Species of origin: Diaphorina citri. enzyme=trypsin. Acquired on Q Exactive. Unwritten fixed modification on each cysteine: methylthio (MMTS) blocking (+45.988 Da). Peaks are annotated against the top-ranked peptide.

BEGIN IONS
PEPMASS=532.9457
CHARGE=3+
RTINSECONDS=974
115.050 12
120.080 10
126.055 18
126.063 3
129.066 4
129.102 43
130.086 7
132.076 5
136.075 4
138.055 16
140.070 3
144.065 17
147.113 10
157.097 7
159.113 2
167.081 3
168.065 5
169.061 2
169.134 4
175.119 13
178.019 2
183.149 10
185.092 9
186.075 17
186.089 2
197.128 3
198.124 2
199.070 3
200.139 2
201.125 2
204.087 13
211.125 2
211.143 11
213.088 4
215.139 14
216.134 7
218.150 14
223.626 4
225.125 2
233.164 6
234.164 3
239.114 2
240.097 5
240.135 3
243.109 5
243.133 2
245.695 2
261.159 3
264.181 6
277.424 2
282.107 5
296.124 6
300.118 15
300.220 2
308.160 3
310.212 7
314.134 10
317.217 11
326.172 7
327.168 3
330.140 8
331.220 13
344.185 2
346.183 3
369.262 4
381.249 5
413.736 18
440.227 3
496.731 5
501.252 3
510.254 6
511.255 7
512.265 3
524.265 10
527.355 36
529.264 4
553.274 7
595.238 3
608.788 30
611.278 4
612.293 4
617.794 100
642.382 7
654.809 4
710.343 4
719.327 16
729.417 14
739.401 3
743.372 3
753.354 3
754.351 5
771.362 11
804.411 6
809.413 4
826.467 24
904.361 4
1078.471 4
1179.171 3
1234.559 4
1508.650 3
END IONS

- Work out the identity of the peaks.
  y1 +K (147.113) | y2 +A (218.150) | y3 +V (317.217) | y3^2 (159.113) | y5 +PI (527.355) | y5^2 (264.181) | y6 +D (642.382) | y7 +S (729.417) | y8 +P (826.467) | y8^2 (413.736) | b2 +GG (115.050) | b3 +Q (243.109) | b4 +S (330.140) | b8 (771.362) | y1-H2O (129.102) | y1-NH3 (130.086) | y2-H2O (200.139) | y2-NH3 (201.125) | b5-H2O (440.227) | b8-H2O (753.354) | a8 (743.372) | int(PSD-H2O) (282.107) | int(PSE-H2O) (296.124) | int(PSD) (300.118) | int(PIV) (310.212) | int(PSE) (314.134) | int(DPI) (326.172) | int(PIVA) (381.249) | int(PSDPI) (510.254)

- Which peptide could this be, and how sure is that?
  GGQSKPSEPSDPIVAK (confidence 99%)

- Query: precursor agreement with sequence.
  Calculation gives m/z 532.9458, hence an error of -0.1 ppm.